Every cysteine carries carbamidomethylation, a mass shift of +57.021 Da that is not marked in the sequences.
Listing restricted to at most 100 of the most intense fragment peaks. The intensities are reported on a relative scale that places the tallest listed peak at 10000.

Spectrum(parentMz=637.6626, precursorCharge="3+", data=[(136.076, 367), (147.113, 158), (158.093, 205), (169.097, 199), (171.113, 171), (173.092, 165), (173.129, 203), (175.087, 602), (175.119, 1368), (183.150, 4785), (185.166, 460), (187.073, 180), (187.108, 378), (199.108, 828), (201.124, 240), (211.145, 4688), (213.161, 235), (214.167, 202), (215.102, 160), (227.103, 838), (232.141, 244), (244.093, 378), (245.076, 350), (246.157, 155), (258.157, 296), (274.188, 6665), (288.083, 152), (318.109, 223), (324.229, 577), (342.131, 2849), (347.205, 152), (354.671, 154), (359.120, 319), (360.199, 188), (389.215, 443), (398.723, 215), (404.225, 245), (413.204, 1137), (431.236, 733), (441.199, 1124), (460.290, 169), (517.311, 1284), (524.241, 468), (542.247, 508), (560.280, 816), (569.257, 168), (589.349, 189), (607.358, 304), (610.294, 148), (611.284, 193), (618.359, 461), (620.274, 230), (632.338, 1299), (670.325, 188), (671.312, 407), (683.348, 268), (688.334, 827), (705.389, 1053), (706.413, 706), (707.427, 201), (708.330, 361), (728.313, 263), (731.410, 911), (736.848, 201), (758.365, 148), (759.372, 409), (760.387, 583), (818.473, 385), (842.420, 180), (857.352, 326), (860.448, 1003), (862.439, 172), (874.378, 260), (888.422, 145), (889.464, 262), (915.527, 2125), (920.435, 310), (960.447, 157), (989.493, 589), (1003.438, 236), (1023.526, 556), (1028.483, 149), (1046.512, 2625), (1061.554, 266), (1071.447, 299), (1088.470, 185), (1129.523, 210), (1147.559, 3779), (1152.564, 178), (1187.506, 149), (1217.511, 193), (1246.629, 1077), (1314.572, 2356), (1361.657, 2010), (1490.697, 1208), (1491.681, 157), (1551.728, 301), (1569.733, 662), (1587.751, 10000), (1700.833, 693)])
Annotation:
175.119  y1 +R
274.188  y2 +V
389.215  y3 +D
517.311  y4 +K
632.338  y5 +D
731.410  y6 +V
860.448  y7 +E
989.493  y8 +E
1046.512  y9 +G
1147.559  y10 +T
1246.629  y11 +V
1361.657  y12 +D
1490.697  y13 +E
1587.751  y14 +P
1700.833  y15 +I
211.145  b2 +LP
324.229  b3 +I
158.093  y1-NH3
736.848  y13-H2O++
1569.733  y14-H2O
183.150  a2
173.129  VT-CO internal
187.073  GE internal
187.108  DV-CO internal
199.108  PE-CO internal
201.124  VT internal
215.102  DV internal
227.103  PE internal
245.076  ED internal
342.131  PED internal
441.199  PEDV internal
542.247  PEDVT internal
Hits:
  LPIPEDVTGEEVDKDVR | 0.99
Chemical formula: C82H135N21O31 | Bond coverage: 15 of 16 | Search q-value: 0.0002 | Measured neutral mass: 1909.966 Da

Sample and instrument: This sample is of Streptomyces rimosus subsp. rimosus origin. Sample details: material: cells. Cleavage enzyme: trypsin. Measurements were performed with Q Exactive HF as the instrument. Note that fragments of known charge are reported as if singly charged.